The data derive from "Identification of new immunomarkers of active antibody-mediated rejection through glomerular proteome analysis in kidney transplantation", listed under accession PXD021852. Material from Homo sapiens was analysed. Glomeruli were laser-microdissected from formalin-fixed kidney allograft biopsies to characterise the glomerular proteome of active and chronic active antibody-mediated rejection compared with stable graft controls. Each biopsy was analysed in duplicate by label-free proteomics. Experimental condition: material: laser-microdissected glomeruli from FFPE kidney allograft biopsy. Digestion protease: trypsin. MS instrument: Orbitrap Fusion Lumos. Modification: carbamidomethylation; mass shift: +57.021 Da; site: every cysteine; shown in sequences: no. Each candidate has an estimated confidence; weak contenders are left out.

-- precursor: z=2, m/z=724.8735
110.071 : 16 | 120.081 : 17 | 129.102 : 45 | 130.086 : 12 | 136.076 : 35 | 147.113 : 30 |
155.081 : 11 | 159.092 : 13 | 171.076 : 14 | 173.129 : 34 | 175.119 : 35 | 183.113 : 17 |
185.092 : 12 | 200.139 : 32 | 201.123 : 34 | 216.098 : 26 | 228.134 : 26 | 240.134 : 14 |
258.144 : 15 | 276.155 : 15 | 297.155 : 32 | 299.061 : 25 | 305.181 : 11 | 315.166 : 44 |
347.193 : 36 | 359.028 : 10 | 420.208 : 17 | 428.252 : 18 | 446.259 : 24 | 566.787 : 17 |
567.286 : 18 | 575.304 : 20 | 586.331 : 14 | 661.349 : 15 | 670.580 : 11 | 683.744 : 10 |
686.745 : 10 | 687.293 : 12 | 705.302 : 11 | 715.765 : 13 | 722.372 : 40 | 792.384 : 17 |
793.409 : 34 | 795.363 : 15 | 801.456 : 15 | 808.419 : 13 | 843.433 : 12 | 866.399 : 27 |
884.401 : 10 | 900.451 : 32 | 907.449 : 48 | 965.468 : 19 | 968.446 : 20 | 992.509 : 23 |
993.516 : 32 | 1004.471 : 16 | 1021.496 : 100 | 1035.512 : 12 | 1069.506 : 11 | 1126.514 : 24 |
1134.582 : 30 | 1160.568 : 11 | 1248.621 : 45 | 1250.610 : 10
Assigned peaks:
147.11 y1+
276.16 y2+
347.19 y3+
446.26 y4+
575.30 y5+
722.37 y6+
793.41 y7+
907.45 y8+
1021.50 y9+
1134.58 y10+
1248.62 y11+
201.12 b2+
315.17 b3+
428.25 b4+
129.10 y1-H2O+
130.09 y1-NH3+
258.14 y2-H2O+
1004.47 y9-NH3+
183.11 b2-H2O+
297.16 b3-H2O+
173.13 a2+
200.14 internal NL-CO
216.10 internal TN
228.13 internal NL
120.08 Imm-F
Putative peptide: VTNLNNAFEVAEK
Confidence: 0.99
Other candidates: none found
Modifications: none | Formula: C63H101N17O22 | Calculated monoisotopic mass: 1447.7307 Da | Explained intensity: 55% | Bonds covered: 11 of 12 | Taxon: Homo sapiens | Measured neutral mass: 1447.732 Da